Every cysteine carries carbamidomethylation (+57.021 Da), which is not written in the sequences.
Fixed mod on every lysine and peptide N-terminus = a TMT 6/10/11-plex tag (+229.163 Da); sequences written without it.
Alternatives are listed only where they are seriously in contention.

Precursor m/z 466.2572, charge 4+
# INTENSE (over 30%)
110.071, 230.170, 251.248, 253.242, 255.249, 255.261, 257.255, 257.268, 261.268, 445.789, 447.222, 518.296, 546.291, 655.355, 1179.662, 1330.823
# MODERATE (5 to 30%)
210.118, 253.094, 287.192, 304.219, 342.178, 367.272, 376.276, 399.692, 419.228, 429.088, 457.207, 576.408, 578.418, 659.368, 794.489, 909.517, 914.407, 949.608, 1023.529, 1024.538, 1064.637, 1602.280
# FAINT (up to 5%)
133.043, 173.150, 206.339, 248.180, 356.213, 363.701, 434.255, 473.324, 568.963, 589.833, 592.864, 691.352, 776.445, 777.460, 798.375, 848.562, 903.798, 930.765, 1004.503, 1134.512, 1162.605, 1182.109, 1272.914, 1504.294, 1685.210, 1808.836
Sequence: GCVHN[Deamidated]DTDKK
Reliability: secure
Chemical formula: C70[13C]12H135N18[15N]3O25S; Organism: Cyprinodon variegatus; Precursor neutral mass: 1861.000 Da; Order not fixed by the main ion series: none
Annotation: 110.071 [immonium H], 447.222 [b(2)], 1179.662 [y(6)], 518.296 [a(3)], 230.170 [whole tag], 546.291 [b(3)], 1064.637 [y(5)], 419.228 [a(2)], 376.276 [y(1)], 367.272 [y(2)++], 949.608 [y(4)], 287.192 [b(1)], 342.178 [b(4)++], 399.692 [b(5)++], 457.207 [b(6)++], 133.043 [immonium C(cam)], 848.562 [y(3)], 798.375 [b(5)]

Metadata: Organism: Cyprinodon variegatus. Recorded for this sample: run type: fraction series; material: liver; sex: male; TMT mix: 5 ethinyl estradiol 100 ng/L pools and 5 solvent control (DMSO) pools; time: 7 days exposure. The enzyme used for digestion was trypsin. Instrument: LTQ Orbitrap Elite.